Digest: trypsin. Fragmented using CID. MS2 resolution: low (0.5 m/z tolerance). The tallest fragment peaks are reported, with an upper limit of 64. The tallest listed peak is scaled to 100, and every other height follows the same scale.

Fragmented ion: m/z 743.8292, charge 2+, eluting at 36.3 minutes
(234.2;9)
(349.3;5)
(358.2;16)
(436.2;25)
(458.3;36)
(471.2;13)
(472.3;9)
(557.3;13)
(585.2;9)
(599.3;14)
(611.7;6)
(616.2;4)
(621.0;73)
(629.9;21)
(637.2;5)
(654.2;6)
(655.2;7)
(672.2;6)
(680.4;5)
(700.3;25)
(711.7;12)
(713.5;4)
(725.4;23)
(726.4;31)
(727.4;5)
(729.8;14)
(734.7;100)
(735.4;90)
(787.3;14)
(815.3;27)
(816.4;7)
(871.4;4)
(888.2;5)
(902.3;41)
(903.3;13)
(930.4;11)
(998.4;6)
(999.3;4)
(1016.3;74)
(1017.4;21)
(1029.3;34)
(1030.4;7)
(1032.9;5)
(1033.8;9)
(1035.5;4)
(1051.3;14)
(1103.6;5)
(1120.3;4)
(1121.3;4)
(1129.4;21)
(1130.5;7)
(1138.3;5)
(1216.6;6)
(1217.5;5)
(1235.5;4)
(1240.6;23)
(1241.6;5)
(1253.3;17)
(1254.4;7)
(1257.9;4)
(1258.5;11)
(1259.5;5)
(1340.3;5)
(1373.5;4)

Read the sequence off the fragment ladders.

Precursor: m/z 743.8292; charge: 2+; neutral mass: 1485.644 Da.

y ladder (C-terminus first), start = water + proton (19.018):
y2 234.2: +215.2 = perhaps K/Q + S, or N + T (order unknown)
y3 349.3: +115.1 = D
y4 436.2: +86.9 = S
y5 599.3: +163.1 = Y
y6 700.3: +101.0 = T
y7 815.3: +115.0 = D
y8 902.3: +87.0 = S
y9 1016.3: +114.0 = N
y10 1129.4: +113.1 = L/I
y11 1258.5: +129.1 = E
y12 1373.5: +115.0 = D
Remaining mass between the last y ion and MH+: 113.2 = L/I

b series, reading in from the N-terminus, initial value a proton (1.007):
b? 358.2: +357.2 = an unassigned stretch
b? 471.2: +113.0 = L/I
b? 585.2: +114.0 = N
b? 672.2: +87.0 = S
b? 787.3: +115.1 = D
b? 888.2: +100.9 = T
b? 1051.3: +163.1 = Y
b? 1138.3: +87.0 = S
b? 1253.3: +115.0 = D
Whole peptide (MH+, less water) minus the last b ion: 215.3 = perhaps K/Q + S, or N + T (order unknown)

That gives LDELNSDTYSD<215.2>; these steps do not settle the rest. L stands for leucine or isoleucine, which have the same mass.

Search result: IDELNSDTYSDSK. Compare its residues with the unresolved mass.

- SK: calculated 215.127, observed 215.2
Total: 1485.647 Da calculated, 1485.644 Da from the precursor.

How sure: confident, 99%
Interpreted peaks: 234.2 [y2] | 349.3 [y3] | 358.2 [b3] | 436.2 [y4] | 471.2 [b4] | 557.3 [a5] | 585.2 [b5] | 599.3 [y5] | 621.0 [y11-H2O 2+] | 629.9 [y11 2+] | 654.2 [b6-H2O] | 655.2 [b6-NH3] | 672.2 [b6] | 700.3 [y6] | 734.7 [precursor-H2O 2+] | 787.3 [b7] | 815.3 [y7] | 816.4 [y7 13C] | 871.4 [b8-NH3] | 888.2 [b8] | 902.3 [y8] | 903.3 [y8 13C] | 998.4 [y9-H2O] | 1016.3 [y9] | 1017.4 [y9 13C] | 1051.3 [b9] | 1120.3 [b10-H2O] | 1129.4 [y10] | 1130.5 [y10 13C] | 1138.3 [b10] | 1235.5 [b11-H2O] | 1253.3 [b11] | 1254.4 [b11 13C] | 1258.5 [y11] | 1259.5 [y11 13C] | 1373.5 [y12]